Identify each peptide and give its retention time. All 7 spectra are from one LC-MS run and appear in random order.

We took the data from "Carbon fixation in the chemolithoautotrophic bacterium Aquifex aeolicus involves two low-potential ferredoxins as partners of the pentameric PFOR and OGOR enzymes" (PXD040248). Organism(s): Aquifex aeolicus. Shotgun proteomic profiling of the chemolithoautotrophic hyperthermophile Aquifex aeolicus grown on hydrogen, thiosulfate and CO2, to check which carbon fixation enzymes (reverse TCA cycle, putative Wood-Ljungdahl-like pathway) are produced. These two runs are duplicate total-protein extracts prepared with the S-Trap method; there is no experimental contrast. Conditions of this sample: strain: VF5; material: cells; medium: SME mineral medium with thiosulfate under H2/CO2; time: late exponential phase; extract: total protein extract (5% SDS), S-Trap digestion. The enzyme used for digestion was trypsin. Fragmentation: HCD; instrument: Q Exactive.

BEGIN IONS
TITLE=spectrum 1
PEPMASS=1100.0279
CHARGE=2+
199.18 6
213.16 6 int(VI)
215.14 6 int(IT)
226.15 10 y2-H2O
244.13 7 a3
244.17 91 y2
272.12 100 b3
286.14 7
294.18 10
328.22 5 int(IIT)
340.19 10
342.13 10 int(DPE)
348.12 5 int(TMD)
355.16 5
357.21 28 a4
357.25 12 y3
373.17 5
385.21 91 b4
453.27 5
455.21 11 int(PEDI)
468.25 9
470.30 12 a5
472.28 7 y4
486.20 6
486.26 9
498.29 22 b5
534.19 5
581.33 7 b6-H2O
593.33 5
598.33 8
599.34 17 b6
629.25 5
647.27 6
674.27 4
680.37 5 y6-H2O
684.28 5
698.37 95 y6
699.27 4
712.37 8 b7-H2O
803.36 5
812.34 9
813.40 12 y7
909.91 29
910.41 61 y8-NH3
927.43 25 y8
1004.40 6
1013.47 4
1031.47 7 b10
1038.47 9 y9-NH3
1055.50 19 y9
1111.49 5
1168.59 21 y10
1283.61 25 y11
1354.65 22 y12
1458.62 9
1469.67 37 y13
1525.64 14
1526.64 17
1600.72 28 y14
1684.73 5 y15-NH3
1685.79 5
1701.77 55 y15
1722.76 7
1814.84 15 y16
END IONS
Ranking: {"GDVIITMDADLQNDPEDIPK": "99%"}
Retention time: 130.0 min

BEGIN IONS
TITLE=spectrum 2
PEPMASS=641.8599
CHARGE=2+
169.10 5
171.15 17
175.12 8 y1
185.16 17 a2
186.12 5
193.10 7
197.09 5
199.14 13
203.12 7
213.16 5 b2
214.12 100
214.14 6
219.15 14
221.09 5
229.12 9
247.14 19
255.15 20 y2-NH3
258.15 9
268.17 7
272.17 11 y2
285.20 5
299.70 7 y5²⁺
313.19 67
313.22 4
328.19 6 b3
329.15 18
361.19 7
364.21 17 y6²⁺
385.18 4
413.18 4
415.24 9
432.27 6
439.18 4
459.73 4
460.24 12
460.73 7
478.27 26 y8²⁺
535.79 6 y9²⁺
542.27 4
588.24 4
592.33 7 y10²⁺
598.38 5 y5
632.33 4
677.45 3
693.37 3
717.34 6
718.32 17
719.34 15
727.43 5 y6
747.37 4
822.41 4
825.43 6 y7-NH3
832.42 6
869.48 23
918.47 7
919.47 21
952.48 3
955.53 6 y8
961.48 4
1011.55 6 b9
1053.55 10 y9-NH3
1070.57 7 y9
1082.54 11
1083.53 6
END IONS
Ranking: {"VLDLDELGRPR": "99%"}
Retention time: 87.8 min

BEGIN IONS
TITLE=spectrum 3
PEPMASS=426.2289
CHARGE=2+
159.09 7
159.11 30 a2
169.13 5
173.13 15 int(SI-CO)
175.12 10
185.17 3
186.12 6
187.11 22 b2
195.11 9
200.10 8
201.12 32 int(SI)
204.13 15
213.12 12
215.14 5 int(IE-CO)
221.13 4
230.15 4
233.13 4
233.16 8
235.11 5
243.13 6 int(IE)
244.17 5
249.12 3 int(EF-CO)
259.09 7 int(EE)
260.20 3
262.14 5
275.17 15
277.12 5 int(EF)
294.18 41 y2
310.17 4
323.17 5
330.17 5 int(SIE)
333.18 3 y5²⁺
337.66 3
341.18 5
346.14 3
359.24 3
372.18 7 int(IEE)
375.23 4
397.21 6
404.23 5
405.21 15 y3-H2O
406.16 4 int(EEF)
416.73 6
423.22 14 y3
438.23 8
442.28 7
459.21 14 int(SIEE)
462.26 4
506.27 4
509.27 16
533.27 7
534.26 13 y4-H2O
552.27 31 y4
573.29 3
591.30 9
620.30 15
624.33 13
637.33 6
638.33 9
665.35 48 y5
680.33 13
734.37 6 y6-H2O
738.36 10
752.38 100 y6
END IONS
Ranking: {"VSIEEFK": "99%"}
Retention time: 65.0 min

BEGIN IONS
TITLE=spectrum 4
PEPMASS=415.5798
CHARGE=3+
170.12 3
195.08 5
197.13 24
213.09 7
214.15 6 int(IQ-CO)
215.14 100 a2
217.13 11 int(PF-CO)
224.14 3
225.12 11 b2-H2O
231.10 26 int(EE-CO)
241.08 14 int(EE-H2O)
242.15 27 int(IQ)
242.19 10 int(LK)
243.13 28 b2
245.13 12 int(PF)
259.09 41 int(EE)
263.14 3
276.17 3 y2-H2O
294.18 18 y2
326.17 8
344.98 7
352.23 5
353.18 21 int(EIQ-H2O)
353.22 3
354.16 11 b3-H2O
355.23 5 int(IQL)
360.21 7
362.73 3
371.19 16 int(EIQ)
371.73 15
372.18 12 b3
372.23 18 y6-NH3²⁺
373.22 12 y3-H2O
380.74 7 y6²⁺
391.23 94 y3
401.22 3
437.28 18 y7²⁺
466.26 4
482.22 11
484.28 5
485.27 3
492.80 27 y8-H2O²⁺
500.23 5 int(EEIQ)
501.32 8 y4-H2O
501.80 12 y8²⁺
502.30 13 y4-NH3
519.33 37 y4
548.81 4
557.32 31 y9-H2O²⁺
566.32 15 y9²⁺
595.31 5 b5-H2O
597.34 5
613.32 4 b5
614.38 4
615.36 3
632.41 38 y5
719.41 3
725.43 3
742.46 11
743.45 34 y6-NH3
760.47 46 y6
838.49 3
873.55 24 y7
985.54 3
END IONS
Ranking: {"LEEIQLKPFK": "99%"}
Retention time: 86.5 min

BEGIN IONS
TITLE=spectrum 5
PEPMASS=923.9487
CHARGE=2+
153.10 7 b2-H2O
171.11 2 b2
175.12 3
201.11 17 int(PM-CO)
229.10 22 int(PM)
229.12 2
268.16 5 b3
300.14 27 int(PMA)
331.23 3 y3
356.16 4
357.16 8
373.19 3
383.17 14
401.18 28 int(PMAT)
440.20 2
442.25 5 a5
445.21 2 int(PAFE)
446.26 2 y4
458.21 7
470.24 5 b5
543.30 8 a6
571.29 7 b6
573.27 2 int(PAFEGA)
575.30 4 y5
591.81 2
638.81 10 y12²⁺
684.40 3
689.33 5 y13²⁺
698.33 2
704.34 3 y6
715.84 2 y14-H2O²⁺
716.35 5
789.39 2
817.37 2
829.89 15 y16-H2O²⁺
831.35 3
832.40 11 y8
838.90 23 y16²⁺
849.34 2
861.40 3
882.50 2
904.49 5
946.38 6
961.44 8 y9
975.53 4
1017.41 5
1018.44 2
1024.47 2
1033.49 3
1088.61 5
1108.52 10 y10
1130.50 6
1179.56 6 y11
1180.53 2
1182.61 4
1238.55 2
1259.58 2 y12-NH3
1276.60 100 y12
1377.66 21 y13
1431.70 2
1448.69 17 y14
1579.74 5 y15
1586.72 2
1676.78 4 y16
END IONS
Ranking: {"GIPMATPAFEGAEEDAIK": "99%"}
Another precursor seems to contribute: EAM[Oxidation]QNGILAGYPVVDVR (2+, m/z 924.47): y1 175.12, y6 684.40, y8 904.49, y9 975.53, y10 1088.61
Retention time: 123.3 min

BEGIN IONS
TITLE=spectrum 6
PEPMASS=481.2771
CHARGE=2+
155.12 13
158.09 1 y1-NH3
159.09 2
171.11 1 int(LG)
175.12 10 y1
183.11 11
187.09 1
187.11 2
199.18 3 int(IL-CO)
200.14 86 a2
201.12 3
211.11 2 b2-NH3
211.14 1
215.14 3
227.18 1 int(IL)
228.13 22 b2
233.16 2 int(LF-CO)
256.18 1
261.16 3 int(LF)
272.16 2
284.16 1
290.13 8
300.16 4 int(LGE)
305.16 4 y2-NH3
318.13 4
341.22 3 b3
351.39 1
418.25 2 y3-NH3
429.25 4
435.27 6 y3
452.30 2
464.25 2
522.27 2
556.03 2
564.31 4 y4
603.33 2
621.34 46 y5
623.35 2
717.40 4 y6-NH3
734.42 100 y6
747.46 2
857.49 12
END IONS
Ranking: {"NILGELFR": "99%"}
Retention time: 129.7 min

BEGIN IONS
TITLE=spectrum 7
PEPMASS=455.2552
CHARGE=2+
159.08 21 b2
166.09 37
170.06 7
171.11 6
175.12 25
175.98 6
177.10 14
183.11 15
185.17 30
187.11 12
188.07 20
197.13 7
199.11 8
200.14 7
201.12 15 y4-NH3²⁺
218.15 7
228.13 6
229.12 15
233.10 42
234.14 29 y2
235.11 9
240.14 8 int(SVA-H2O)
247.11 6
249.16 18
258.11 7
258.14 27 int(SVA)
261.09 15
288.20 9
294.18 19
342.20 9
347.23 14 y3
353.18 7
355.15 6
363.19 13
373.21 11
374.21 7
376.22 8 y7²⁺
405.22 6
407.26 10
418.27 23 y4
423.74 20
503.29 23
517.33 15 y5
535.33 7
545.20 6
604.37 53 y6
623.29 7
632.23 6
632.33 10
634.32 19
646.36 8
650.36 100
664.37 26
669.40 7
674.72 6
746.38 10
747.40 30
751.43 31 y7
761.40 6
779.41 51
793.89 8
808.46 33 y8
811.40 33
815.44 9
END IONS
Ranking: {"TGFSVALSK": "99%"}
Retention time: 66.4 min